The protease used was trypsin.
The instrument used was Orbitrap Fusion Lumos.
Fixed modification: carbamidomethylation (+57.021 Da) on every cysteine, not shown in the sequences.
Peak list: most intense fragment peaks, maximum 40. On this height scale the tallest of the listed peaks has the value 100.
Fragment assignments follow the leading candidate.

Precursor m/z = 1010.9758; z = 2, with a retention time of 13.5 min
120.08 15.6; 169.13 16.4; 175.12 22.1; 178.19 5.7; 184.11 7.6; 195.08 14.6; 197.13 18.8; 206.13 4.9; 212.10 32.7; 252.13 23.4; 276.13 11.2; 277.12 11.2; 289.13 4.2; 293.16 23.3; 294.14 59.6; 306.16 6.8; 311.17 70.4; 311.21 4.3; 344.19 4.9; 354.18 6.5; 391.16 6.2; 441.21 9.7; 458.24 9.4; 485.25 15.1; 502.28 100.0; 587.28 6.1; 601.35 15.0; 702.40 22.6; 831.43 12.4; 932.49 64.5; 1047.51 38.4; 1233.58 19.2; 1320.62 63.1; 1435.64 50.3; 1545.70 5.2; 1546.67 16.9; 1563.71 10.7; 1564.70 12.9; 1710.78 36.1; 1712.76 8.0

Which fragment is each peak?
175.12 y1 +R, 306.16 y2 +M, 502.28 y4 +PV, 601.35 y5 +V, 702.40 y6 +T, 831.43 y7 +E, 932.49 y8 +T, 1047.51 y9 +D, 1233.58 y10 +W, 1320.62 y11 +S, 1435.64 y12 +D, 1563.71 y13 +Q, 1710.78 y14 +F, 212.10 b2 +NP, 311.17 b3 +V, 458.24 b4 +F, 289.13 y2-NH3, 485.25 y4-NH3, 1545.70 y13-H2O, 1546.67 y13-NH3, 195.08 b2-NH3, 293.16 b3-H2O, 294.14 b3-NH3, 441.21 b4-NH3, 184.11 a2, 169.13 int(PV-CO), 197.13 int(PV), 276.13 int(FQ), 391.16 int(FQD), 587.28 int(PVFQD), 120.08 imm(F)

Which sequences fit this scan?
NPVFQDSWDTETVPVMR
P(correct): 0.99

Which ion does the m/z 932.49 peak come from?
Assignment for m/z 932.49: y8, i.e. the last 8 residues (TETVPVMR), charge 1+.

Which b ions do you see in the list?
b2, b3 and b4.

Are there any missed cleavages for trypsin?
Zero.